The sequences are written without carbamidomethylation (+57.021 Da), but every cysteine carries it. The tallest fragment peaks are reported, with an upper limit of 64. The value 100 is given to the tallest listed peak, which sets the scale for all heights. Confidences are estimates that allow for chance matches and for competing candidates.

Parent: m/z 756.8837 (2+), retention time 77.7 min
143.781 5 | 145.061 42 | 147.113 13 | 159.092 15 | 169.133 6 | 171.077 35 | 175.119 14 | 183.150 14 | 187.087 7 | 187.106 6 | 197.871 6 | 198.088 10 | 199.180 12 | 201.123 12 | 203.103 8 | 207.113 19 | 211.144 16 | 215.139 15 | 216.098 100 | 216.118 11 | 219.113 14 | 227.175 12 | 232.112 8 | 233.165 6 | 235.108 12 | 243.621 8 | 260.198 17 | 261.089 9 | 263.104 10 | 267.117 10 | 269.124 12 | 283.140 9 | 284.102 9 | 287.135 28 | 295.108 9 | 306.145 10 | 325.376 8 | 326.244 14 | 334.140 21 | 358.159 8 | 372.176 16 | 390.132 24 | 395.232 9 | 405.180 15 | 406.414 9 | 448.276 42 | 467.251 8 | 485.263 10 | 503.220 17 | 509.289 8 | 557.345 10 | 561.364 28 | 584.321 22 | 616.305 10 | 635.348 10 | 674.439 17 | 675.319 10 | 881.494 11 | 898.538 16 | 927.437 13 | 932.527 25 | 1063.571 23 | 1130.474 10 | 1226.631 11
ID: SGAAYMEELLSTIK
Estimated confidence: very strong
Modified residues: none; Calculated mass: 1511.7541 Da; Precursor mass error: -0.9 ppm; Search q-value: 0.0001; Source protein: 2,3-bisphosphoglycerate-independent phosphoglycerate mutase (MMYC01_206046, A0A175VZ47); Residues: 164-177
Marked peaks:
- y1, 147.113
- y2, 260.198
- y4, 448.276
- y5, 561.364
- y6, 674.439
- y8, 932.527
- y9, 1063.571
- y10, 1226.631
- b2, 145.061
- b3, 216.098
- b4, 287.135
- b3-H2O, 198.088
- b4-H2O, 269.124
- internal AAY, 306.145
- internal EEL, 372.176
- internal MEE, 390.132
- internal EELL, 485.263
- internal MEEL, 503.220

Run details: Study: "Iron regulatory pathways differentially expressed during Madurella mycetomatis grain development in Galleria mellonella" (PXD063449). Sample origin: Madurella mycetomatis. Protease used: trypsin. Setup: Q Exactive, HCD.